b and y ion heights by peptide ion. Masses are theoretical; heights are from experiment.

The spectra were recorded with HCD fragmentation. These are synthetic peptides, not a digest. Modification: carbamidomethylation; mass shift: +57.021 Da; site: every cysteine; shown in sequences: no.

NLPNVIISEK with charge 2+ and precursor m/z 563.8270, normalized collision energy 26
228.134   250 = b2
325.187   10 = b3
363.187   30 = y3
450.263   999 = y8^2
476.271   40 = y4
506.806   40 = y9^2
589.356   40 = y5
688.424   30 = y6
802.467   40 = y7
899.520   799 = y8

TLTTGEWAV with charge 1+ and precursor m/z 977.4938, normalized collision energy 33
215.139   999 = b2
316.187   450 = b3
375.203   312 = y3
474.256   212 = b5
603.298   500 = b6
789.378   350 = b7
860.415   612 = b8

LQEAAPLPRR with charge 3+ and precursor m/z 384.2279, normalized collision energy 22
175.119   10 = y1
242.150   130 = b2
319.708   50 = y5^2
355.227   40 = y6^2
371.193   10 = b3
390.746   190 = y7^2
455.267   999 = y8^2
519.296   310 = y9^2

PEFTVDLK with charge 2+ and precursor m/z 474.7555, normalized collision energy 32
147.113   659 = y1
227.103   779 = b2
260.197   999 = y2
374.171   220 = b3
375.224   240 = y3
575.340   170 = y5
689.314   240 = b6
722.408   749 = y6
851.451   599 = y7

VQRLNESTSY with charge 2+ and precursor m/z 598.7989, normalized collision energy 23
182.081   549 = y1
228.134   70 = b2
269.113   939 = y2
370.161   140 = y3
370.706   20 = b6^2
384.235   50 = b3
414.222   70 = b7^2
457.193   100 = y4
464.746   130 = b8^2
497.319   60 = b4
508.262   290 = b9^2
549.265   10 = y9^2
586.235   20 = y5
611.362   120 = b5
700.278   30 = y6
740.405   310 = b6
813.362   40 = y7
827.437   310 = b7
928.485   999 = b8
969.464   140 = y8
1015.517   490 = b9
1097.522   30 = y9

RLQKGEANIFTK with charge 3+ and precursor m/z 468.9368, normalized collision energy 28
147.113   833 = y1
248.160   666 = y2
270.192   416 = b2
292.187   250 = b5^2
356.709   333 = b6^2
392.227   250 = b7^2
395.229   500 = y3
398.251   999 = b3
449.249   500 = b8^2
505.791   666 = b9^2
508.313   250 = y4
526.346   583 = b4
579.325   250 = b10^2
583.367   166 = b5
622.356   500 = y5
629.849   166 = b11^2
693.393   749 = y6
712.410   166 = b6
783.447   83 = b7
822.436   333 = y7
879.457   666 = y8
897.490   166 = b8
1010.574   83 = b9

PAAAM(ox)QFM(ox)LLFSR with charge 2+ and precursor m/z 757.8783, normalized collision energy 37
169.097   969 = b2
175.119   280 = y1
240.134   999 = b3
262.151   230 = y2
311.171   300 = b4
409.219   390 = y3
458.207   80 = b5
522.303   300 = y4
586.265   50 = b6
635.388   290 = y5
733.334   30 = b7
782.423   130 = y6
880.369   20 = b8
929.491   210 = y7
1057.550   200 = y8
1204.585   30 = y9
1346.660   30 = y11

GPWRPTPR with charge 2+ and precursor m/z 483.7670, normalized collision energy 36
155.081   350 = b2
175.119   390 = y1
249.135   20 = b4^2
272.172   140 = y2
297.661   30 = b5^2
313.690   40 = y5^2
341.161   110 = b3
348.185   30 = b6^2
373.219   30 = y3
406.730   30 = y6^2
455.256   60 = y7^2
470.272   999 = y4
497.262   310 = b4
594.315   40 = b5
626.373   10 = y5
695.362   180 = b6
792.415   30 = b7

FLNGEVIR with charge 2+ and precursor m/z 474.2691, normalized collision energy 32
175.119   80 = y1
261.160   80 = b2
288.203   30 = y2
387.271   80 = y3
516.314   30 = y4
573.336   230 = y5
687.378   999 = y6
800.462   180 = y7

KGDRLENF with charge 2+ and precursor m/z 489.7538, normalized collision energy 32
166.086   310 = y1
280.129   70 = y2
301.151   30 = b3
350.193   90 = b6^2
407.214   170 = b7^2
457.252   50 = b4
678.357   80 = y5
699.378   220 = b6
793.384   120 = y6
813.421   180 = b7
850.405   999 = y7

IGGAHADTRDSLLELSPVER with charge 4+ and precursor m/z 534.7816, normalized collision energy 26
171.113   20 = b2
175.119   40 = y1
250.645   370 = y4^2
294.161   110 = y5^2
304.162   20 = y2
332.162   10 = b10^3
403.230   60 = y3
436.230   20 = b5
436.562   20 = b13^3
479.576   60 = b14^3
500.283   649 = y4
517.271   20 = b15^3
541.255   20 = b11^2
546.281   110 = b16^3
587.315   280 = y5
597.797   190 = b12^2
622.294   50 = b7
636.997   20 = y17^3
654.339   310 = b13^2
656.004   30 = y18^3
675.012   260 = y19^3
700.399   100 = y6
718.860   999 = b14^2
757.912   20 = y13^2
775.402   360 = b15^2
815.426   20 = y14^2
818.918   150 = b16^2
829.441   30 = y7

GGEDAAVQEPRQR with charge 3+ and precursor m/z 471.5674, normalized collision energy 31
115.050   150 = b2
175.119   50 = y1
244.093   90 = b3
278.669   160 = y4^2
343.191   30 = y5^2
359.120   50 = b4
407.220   190 = y6^2
430.157   10 = b5
456.754   480 = y7^2
492.273   759 = y8^2
527.791   759 = y9^2
556.331   70 = y4
585.305   999 = y10^2
649.826   160 = y11^2
685.374   10 = y5